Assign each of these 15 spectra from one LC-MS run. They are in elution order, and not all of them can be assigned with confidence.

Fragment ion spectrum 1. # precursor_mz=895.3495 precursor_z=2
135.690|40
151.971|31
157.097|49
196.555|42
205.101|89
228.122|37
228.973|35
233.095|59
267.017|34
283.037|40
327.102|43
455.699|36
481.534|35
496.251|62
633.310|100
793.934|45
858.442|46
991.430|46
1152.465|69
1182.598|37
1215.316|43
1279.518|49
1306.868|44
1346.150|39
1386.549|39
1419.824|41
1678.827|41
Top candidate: TMYDQC(+57.02)NEDHYASR, probability 90%
Chemical formula: C72H104N22O28S2
Calculated mass: 1788.6832 Da
Fragment annotation: 205.101 a2; 233.095 b2; 496.251 y4; 633.310 y5; 991.430 y8; 1279.518 y10

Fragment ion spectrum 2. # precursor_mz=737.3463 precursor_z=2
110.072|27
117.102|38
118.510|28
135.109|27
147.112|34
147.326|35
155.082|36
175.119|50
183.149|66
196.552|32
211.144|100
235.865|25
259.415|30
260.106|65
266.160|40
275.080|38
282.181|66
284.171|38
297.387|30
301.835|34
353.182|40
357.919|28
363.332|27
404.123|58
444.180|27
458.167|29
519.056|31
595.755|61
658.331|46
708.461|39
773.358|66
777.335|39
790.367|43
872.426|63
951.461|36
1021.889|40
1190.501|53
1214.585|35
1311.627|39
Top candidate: VC(+57.02)NEVVDTC(+57.02)LHK, probability 99%
Chemical formula: C60H100N18O21S2
Calculated mass: 1472.6752 Da
Fragment annotation: 110.072 H immonium; 147.112 y1; 260.106 b2; 266.160 y2-H2O; 284.171 y2; 404.123 C(+57.02)NE internal; 658.331 y5; 773.358 y6; 872.426 y7; 1214.585 y10

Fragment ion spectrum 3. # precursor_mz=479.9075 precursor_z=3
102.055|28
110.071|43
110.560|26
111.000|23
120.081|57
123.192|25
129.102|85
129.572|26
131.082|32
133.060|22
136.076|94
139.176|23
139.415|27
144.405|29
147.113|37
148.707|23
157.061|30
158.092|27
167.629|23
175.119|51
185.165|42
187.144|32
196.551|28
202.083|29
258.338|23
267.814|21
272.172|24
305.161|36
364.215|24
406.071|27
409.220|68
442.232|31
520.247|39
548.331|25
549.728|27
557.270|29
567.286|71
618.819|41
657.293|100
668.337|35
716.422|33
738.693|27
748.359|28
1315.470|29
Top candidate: SNSRPDLTSASFR, probability 99%
Chemical formula: C59H96N20O22
Calculated mass: 1436.7008 Da
Fragment annotation: 120.081 F immonium; 158.092 y1-NH3; 175.119 y1; 202.083 b2; 305.161 y2-NH3; 409.220 y3; 567.286 y5; 618.819 y11(2+); 657.293 b6; 668.337 y6

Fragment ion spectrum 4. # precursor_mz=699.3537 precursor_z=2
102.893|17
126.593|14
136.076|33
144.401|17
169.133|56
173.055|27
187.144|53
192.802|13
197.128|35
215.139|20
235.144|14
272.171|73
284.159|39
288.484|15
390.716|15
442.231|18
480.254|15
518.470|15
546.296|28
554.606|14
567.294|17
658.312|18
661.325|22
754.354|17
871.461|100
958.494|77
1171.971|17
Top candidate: DGAPVSPIDTAGAAR, probability 90%
Chemical formula: C58H96N18O22
Calculated mass: 1396.6947 Da
Fragment annotation: 173.055 b2; 284.159 PVS internal; 546.296 y6; 661.325 y7; 871.461 y9; 958.494 y10

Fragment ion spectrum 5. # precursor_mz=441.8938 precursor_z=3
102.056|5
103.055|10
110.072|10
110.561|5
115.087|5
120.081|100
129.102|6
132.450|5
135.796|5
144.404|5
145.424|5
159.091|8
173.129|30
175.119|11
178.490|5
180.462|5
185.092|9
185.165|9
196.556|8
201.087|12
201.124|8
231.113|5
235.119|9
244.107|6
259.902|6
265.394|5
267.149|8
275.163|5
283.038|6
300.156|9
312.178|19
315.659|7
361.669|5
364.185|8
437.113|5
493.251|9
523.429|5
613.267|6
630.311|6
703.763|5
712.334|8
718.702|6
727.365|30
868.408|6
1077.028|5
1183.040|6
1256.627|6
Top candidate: QYIHQGREHR, probability 60% or FFTTVPHNFGR at M+1, probability 20% or another sequence or form, probability 20%
Fragment annotation (best match): 102.056 E immonium; 110.072 H immonium; 175.119 y1; 312.178 y2; 364.185 b6(2+); 727.365 b6

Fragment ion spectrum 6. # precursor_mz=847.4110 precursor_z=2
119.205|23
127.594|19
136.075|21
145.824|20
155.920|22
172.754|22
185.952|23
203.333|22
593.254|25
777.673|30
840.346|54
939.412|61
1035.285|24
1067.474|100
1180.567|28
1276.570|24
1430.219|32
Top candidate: VAGSAQIQVYNMC(+57.02)PR, probability 90%
Chemical formula: C71H116N22O22S2
Calculated mass: 1692.8076 Da
Fragment annotation: 136.075 Y immonium; 840.346 y6; 939.412 y7; 1067.474 y8; 1180.567 y9

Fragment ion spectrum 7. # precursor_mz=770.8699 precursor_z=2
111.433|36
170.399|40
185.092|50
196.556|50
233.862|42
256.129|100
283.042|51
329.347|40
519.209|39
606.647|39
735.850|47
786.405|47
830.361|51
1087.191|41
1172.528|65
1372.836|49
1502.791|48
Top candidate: SPAIDNLAYEYER, probability 90%
Chemical formula: C68H101N17O24
Calculated mass: 1539.7205 Da
Fragment annotation: 185.092 b2; 256.129 b3; 830.361 y6; 1172.528 y9

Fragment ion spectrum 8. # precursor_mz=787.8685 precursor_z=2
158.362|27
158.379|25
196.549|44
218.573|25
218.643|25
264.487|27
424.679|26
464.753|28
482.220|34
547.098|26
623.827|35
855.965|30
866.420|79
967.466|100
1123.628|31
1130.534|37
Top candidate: AGQTSYTGVIDC(+57.02)FR, probability 90%
Chemical formula: C67H103N19O23S
Calculated mass: 1573.7195 Da
Fragment annotation: 482.220 y3; 866.420 y7; 967.466 y8; 1130.534 y9

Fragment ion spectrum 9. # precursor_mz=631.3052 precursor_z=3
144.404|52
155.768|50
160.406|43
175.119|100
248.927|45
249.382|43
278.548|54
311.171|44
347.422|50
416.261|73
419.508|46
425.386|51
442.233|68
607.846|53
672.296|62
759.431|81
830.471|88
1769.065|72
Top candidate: VTQNNDMC(+57.02)VAETLVAAR, probability 90%
Chemical formula: C76H130N24O28S2
Calculated mass: 1890.8928 Da
Fragment annotation: 175.119 y1; 311.171 b3-H2O; 416.261 y4; 672.296 b6; 759.431 y7; 830.471 y8

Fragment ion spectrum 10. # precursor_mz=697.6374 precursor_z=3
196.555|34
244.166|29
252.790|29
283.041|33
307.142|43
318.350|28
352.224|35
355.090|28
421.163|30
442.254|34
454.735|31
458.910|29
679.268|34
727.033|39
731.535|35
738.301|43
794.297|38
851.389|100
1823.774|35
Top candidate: HENEIDLFEAVDENEC(+57.02)K, probability 90%
Chemical formula: C87H131N23O35S
Calculated mass: 2089.8899 Da
Fragment annotation: 307.142 y2; 679.268 y5; 738.301 b6; 794.297 y6; 851.389 b7

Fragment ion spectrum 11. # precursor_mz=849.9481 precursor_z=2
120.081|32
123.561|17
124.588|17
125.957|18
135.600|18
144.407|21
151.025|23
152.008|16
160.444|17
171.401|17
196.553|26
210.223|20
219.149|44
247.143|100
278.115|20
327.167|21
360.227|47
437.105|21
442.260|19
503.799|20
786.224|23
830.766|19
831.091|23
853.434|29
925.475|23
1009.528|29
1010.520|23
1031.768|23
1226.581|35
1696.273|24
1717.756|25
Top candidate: VFLLGC(+57.02)GVSTGYGAAVK, probability 90%
Chemical formula: C77H123N19O22S
Calculated mass: 1697.8811 Da
Fragment annotation: 120.081 F immonium; 219.149 a2; 247.143 b2; 278.115 GYG internal; 360.227 b3; 853.434 y9; 1009.528 y11; 1226.581 y13

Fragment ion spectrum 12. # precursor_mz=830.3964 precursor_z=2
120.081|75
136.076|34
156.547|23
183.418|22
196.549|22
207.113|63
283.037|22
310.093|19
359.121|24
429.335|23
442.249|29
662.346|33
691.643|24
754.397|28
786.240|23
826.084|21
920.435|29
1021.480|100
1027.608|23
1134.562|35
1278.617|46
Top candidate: SFFGSLTEETGSELR, probability 90%
Chemical formula: C72H110N18O27
Calculated mass: 1658.7788 Da
Fragment annotation: 120.081 F immonium; 207.113 a2; 662.346 y6; 920.435 y8; 1021.480 y9; 1134.562 y10; 1278.617 y12

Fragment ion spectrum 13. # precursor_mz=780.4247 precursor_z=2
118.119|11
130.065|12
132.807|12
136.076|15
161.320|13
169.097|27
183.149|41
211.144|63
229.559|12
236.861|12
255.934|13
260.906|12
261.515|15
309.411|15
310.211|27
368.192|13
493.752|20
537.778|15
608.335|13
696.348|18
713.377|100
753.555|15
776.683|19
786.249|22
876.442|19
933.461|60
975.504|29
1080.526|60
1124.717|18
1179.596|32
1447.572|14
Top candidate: VAPIVFGYPPVMNR, probability 90%
Chemical formula: C74H114N18O17S
Calculated mass: 1558.8330 Da
Fragment annotation: 136.076 Y immonium; 310.211 PIV internal; 696.348 y6-NH3; 713.377 y6; 876.442 y7; 933.461 y8; 1080.526 y9; 1179.596 y10

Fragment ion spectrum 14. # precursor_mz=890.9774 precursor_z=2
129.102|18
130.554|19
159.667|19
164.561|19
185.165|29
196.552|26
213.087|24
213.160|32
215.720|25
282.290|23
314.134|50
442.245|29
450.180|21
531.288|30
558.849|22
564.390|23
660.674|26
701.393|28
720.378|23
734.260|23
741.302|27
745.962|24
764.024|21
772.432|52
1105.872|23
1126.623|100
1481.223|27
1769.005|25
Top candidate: LVEPDTPASVAGLLAGDR, probability 90%
Chemical formula: C77H129N21O27
Calculated mass: 1779.9367 Da
Fragment annotation: 185.165 a2; 213.160 b2; 314.134 PDT internal; 531.288 y5; 701.393 y7; 720.378 y15(2+); 772.432 y8; 1126.623 y12

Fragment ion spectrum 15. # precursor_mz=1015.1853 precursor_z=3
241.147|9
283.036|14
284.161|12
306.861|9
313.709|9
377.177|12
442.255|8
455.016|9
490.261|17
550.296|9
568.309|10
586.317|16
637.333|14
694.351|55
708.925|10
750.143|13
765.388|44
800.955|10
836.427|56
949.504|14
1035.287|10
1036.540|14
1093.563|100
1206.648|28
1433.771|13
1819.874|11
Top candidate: GQSTLVGSSYMSALEVGGLLGSLAAGFLSDR, probability 90%
Chemical formula: C132H215N35O45S
Calculated mass: 3042.5332 Da
Fragment annotation: 377.177 y3; 490.261 y4; 568.309 b6-H2O; 586.317 b6; 637.333 y5; 694.351 y6; 765.388 y7; 836.427 y8; 949.504 y9; 1036.540 y10; 1093.563 y11; 1206.648 y12; 1433.771 y15; 1819.874 b19-H2O

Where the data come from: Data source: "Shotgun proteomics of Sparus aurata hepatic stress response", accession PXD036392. Taxon: Sparus aurata. Conditions of this sample: material: liver; trial: net handling; time: 45 days. Peptides were produced with trypsin as the protease. Measured on Q Exactive.